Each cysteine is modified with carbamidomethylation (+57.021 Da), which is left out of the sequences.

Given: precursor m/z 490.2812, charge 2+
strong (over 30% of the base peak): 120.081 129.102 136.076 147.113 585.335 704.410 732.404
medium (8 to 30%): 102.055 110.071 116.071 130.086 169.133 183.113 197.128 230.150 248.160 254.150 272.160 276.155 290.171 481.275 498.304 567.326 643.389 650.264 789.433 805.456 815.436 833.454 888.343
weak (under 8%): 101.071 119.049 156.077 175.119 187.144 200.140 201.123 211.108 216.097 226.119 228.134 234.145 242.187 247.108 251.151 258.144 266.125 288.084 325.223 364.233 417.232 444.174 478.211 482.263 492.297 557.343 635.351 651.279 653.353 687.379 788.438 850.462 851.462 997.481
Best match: KLQQSFTK, probability 60%; alternatively KLQQSTFK, probability 15%; alternatively RVLESFTK, probability 10%; alternatively other, probability 15%
Observed mass: 978.548 Da
Fragment ions for the first candidate: 147.11 (y1) | 248.16 (y2) | 482.26 (y4) | 851.46 (y7) | 242.19 (b2) | 498.30 (b4) | 585.34 (b5) | 732.40 (b6) | 833.45 (b7) | 417.23 (b7^2) | 129.10 (y1-18) | 130.09 (y1-17) | 230.15 (y2-18) | 567.33 (b5-18) | 815.44 (b7-18) | 557.34 (a5) | 704.41 (a6) | 805.46 (a7) | 481.28 (precursor-18^2) | 101.07 (Q immonium) | 120.08 (F immonium)

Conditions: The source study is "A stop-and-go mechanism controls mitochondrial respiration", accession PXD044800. Taxon: Saccharomyces cerevisiae. Peptides were generated by digestion with trypsin. Acquisition was done on Orbitrap Exploris 480.